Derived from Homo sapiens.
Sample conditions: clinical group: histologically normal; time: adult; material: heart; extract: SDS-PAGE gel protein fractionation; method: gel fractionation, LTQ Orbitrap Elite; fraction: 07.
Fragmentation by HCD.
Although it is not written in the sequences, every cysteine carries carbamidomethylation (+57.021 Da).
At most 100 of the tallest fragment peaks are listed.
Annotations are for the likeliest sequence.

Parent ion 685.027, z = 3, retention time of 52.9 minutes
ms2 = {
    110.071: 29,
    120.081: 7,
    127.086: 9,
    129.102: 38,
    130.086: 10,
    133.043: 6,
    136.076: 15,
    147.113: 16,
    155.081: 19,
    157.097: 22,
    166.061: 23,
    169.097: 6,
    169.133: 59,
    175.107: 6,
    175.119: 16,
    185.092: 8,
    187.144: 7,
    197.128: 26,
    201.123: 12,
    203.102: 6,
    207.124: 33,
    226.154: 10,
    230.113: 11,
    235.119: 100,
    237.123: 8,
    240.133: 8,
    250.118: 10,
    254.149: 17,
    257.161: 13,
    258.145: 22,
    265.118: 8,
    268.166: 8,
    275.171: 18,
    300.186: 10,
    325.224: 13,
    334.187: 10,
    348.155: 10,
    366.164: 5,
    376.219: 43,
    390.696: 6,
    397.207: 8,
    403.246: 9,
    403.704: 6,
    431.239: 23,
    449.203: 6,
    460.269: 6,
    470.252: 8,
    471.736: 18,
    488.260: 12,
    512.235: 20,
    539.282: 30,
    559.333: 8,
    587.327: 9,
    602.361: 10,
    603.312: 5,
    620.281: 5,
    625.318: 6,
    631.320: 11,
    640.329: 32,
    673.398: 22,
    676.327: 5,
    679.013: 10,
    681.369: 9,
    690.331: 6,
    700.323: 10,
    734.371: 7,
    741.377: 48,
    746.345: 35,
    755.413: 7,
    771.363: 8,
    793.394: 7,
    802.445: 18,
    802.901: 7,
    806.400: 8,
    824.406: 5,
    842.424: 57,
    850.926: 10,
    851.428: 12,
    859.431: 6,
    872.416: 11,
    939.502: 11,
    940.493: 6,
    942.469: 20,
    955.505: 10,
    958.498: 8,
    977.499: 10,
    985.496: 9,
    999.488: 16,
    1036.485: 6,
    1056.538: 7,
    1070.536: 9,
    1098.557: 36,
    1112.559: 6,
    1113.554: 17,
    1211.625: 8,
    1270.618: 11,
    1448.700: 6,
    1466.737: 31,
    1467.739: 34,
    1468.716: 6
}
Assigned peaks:
842.424: y(7)
741.377: y(6)
376.219: y(3)
129.102: a(2)
1098.557: b(11)
1467.739: y(13)+i
640.329: y(5)
1466.737: y(13)
539.282: y(4)
110.071: imm. H
431.239: PVPH internal
157.097: b(2)
258.145: y(2)-NH3
512.235: PVAED internal
275.171: y(2)
254.149: b(3)
147.113: y(1)
136.076: imm. Y
257.161: y(2)-H2O
851.428: y(15)(2+)+i
631.320: PHPVAE internal
1270.618: y(11)
130.086: y(1)-NH3
850.926: y(15)(2+)
226.154: a(3)
334.187: VPH internal
977.499: y(18)(2+)
348.155: TTY-H2O internal
955.505: y(8)
587.327: b(6)
1070.536: y(9)
268.166: PVA internal
397.207: PVAE internal
559.333: a(6)
793.394: y(14)-H2O(2+)
625.318: PVAEDL internal
366.164: TTY internal
824.406: y(7)-H2O
Interpretation: VGPVPHPVAEDLTTTYTQK (0.99)
Cleavages seen: 15 of 18
Species: Homo sapiens